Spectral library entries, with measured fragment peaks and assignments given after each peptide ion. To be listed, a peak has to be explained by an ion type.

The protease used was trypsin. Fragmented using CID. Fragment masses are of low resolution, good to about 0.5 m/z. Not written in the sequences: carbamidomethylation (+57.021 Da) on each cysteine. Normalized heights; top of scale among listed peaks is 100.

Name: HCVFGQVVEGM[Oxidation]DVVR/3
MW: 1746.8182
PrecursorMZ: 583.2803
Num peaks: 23
274.07 15 y2
411.13 12 y7(2+)
414.77 45 b7(2+)
460.69 43 y8(2+)
464.26 100 b8(2+)
510.26 11 y9(2+)
528.52 43 b9(2+)
556.93 9 b10(2+)
630.71 9 b11(2+)
635.13 6 y5
692.11 60 y6
693.15 25 y6 isotope
729.05 18 b6
737.82 33 b13(2+)
787.31 43 b14(2+)
821.09 47 y7
822.09 28 y7 isotope
828.11 39 b7
829.07 18 b7 isotope
920.16 17 y8
921.17 9 y8 isotope
927.11 8 b8
928.08 6 b8 isotope
Conf.: 0.99

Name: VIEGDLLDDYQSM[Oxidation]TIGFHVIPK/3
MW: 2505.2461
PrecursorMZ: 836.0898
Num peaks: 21
342.03 3 b3
514.08 3 b5
593.17 2 y5
609.12 2 b6-H2O
627.14 6 b6
628.10 2 b6 isotope
740.15 10 b7 or y6
765.48 27 y20(3+)
768.90 4 y13(2+)
797.27 7 y7
798.13 2 y7 isotope
803.27 13 y21(3+)
826.22 6 y14(2+)
883.86 38 y15(2+) or b16(2+)
940.39 31 y16(2+)
996.84 9 y17(2+)
1054.43 8 y18(2+)
1082.87 34 y19(2+)
1131.90 7 b20(2+)
1138.34 12 y20-H2O(2+)
1147.43 100 y20(2+)
Conf.: 0.99

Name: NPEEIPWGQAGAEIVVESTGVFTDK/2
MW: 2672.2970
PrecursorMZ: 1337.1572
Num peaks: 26
469.94 75 b4
471.02 17 b4 isotope
510.02 32 y4
555.07 17 a5
566.02 48 b5-NH3
566.99 18 b5-NH3 isotope
583.00 100 b5
584.04 44 b5 isotope
666.02 21 y6
854.07 46 y8
855.19 23 y8 isotope
866.33 23 b7
983.14 86 y9
984.06 41 y9 isotope
1045.87 87 y20(2+)
1051.06 19 b9
1082.20 84 y10
1083.14 58 y10 isotope
1102.54 18 y21(2+)
1122.18 19 b10
1181.21 43 y11
1182.24 38 y11 isotope
1231.43 36 y23(2+)
1280.20 95 y24(2+)
1591.32 29 b15
1592.37 29 b15 isotope
Conf.: 0.99